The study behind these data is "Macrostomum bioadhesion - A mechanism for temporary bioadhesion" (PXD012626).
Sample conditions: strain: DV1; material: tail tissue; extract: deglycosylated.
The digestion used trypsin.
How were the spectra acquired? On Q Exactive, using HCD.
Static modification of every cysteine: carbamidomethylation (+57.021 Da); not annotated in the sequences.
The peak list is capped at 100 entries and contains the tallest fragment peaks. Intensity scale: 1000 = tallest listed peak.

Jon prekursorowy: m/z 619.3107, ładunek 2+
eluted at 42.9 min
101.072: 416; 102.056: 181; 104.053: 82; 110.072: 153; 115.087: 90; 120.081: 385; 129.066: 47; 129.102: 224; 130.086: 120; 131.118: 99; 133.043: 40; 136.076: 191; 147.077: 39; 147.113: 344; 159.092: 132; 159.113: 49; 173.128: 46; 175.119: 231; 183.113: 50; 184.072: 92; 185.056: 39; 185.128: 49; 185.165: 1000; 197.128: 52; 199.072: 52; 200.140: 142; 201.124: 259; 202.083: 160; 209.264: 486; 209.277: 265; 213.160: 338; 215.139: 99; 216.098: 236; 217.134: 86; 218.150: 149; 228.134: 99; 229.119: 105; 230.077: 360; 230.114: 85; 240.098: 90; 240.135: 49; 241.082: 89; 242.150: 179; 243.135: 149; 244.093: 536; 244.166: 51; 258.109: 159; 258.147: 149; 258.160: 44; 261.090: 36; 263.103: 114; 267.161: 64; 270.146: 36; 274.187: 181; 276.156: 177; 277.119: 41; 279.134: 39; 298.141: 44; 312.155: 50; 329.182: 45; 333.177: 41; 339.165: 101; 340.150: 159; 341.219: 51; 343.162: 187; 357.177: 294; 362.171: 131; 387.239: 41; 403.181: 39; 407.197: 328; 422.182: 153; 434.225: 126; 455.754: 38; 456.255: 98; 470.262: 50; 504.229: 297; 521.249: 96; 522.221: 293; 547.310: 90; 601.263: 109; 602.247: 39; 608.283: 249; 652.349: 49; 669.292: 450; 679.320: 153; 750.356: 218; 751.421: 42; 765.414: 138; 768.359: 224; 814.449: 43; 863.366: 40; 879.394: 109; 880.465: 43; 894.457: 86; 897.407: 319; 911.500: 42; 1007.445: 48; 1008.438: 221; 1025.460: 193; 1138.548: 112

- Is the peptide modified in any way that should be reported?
  No, nothing to report.

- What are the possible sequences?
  {"VLQEVFDMEK": "99%"}

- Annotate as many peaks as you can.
  101.072 (Q immonium), 102.056 (E immonium), 104.053 (M immonium), 120.081 (F immonium), 129.102 (y1-H2O), 130.086 (y1-NH3), 147.113 (y1), 185.165 (a2), 213.160 (b2), 258.147 (y2-H2O), 276.156 (y2), 339.165 (QEV-H2O internal), 341.219 (b3), 357.177 (QEV internal), 362.171 (VFD internal), 407.197 (y3), 470.262 (b4), 504.229 (y8-H2O^2+), 522.221 (y4), 669.292 (y5), 750.356 (y6-H2O), 768.359 (y6), 879.394 (y7-H2O), 897.407 (y7), 1007.445 (y8-H2O), 1008.438 (y8-NH3), 1025.460 (y8), 1138.548 (y9)

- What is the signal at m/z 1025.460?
  m/z 1025.460 is y8: the last 8 residues (QEVFDMEK), charge 1+.

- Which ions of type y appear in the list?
  y1, y2, y3, y4, y5, y6, y7, y8 and y9.

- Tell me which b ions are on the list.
  b2, b3 and b4.

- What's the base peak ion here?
  The identity of the m/z 185.165 peak is a2: the first 2 residues (VL), charge 1+, minus CO.